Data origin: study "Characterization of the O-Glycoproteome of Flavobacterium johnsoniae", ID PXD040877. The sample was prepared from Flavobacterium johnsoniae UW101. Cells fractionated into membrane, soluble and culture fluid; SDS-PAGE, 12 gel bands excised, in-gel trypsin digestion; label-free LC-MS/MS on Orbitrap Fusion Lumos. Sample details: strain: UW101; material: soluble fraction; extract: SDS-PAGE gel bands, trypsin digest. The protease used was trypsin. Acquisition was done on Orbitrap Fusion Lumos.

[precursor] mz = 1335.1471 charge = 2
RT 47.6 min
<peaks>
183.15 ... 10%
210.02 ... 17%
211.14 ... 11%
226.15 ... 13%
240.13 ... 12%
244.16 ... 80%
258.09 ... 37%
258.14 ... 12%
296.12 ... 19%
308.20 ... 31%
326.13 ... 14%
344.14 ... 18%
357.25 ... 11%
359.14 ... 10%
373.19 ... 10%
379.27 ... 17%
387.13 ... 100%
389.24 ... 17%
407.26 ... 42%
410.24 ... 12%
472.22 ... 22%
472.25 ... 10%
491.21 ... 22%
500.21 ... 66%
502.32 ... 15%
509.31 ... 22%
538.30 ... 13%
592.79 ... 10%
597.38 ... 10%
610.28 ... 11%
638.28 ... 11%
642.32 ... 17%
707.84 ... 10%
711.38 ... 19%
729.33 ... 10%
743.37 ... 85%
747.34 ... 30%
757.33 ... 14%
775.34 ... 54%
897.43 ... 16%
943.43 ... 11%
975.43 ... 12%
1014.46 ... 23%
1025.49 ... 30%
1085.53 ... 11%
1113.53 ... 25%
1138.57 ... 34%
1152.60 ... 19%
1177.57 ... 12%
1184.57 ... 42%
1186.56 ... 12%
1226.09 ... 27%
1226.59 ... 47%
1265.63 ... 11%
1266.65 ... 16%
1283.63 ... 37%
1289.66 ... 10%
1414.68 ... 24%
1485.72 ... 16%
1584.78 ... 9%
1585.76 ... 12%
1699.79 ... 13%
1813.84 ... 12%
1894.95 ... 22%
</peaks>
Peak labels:
y2+: 244.16
y3+: 357.25
y6+: 743.37
y9+: 1085.53
y18+: 1894.95
b3+: 344.14
b4+: 491.21
b5+: 638.28
b6+: 775.34
b8+: 943.43
b9+: 1014.46
b10+: 1113.53
b11+: 1184.57
b12+: 1283.63
b12++: 642.32
b13+: 1414.68
b13++: 707.84
b14+: 1485.72
b15+: 1584.78
b16+: 1699.79
b17+: 1813.84
y2-H2O+: 226.15
b3-H2O+: 326.13
b6-H2O+: 757.33
b12-H2O+: 1265.63
a5+: 610.28
a6+: 747.34
int LP-CO: 183.15
int LP: 211.14
int PAA: 240.13
int PC(cam): 258.09
int AVMA: 373.19
int PC(cam)E: 387.13
int PAAVA: 410.24
int LPC(cam)E: 500.21
int PAAVAV: 509.31
Top candidate: EVDFFHPAAVAVMAVDNLPC(cam)EIPK
Confidence: confident, 99%
Precursor error: -8.7 ppm
Bonds covered: 17 of 23
Neutral mass: 2668.280 Da